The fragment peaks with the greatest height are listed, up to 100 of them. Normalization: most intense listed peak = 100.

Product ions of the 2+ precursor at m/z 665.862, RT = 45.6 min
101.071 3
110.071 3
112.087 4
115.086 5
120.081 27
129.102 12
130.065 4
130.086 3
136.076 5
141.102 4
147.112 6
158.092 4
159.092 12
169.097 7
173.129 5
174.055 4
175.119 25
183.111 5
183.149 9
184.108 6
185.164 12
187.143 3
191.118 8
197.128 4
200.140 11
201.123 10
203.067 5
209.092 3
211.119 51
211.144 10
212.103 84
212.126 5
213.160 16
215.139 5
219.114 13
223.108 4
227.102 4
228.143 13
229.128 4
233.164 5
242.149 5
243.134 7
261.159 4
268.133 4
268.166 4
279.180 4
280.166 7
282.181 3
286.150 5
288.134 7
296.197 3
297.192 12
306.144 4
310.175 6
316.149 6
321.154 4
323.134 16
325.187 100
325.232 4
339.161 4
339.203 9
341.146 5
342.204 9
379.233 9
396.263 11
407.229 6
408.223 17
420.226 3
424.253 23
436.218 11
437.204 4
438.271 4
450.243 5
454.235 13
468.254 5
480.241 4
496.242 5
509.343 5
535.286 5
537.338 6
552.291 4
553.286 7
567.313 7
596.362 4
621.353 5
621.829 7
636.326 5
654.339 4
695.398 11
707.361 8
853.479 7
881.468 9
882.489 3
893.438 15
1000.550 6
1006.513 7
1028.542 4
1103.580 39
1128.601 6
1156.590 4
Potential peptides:
1) ARPLWAWFQR (confidence 0.99)
PTMs: none; Formula: C65H91N19O12; Theoretical neutral mass: 1329.7095 Da; Share of listed intensity explained: 31%; Neutral mass: 1329.709 Da
Assigned peaks: y1 = 175.119; y3 = 450.243; y4 = 636.326; y5 = 707.361; y6 = 893.438; y7 = 1006.513; y8 = 1103.580; y8++ = 552.291; b2 = 228.143; b6 = 695.398; b7 = 881.468; b8 = 1028.542; b9 = 1156.590; y1-NH3 = 158.092; y2-NH3 = 286.150; y9-NH3++ = 621.829; b2-NH3 = 211.119; b6-H2O++ = 339.203; a7 = 853.479; a8 = 1000.550; a9 = 1128.601; PLWAW internal = 654.339; imm(Q) = 101.071; imm(R-NH3) = 112.087; imm(F) = 120.081; imm(W) = 159.092

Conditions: The sample: run type: standard. Acquired with HCD fragmentation. No biological sample was used; the peptides were synthesised.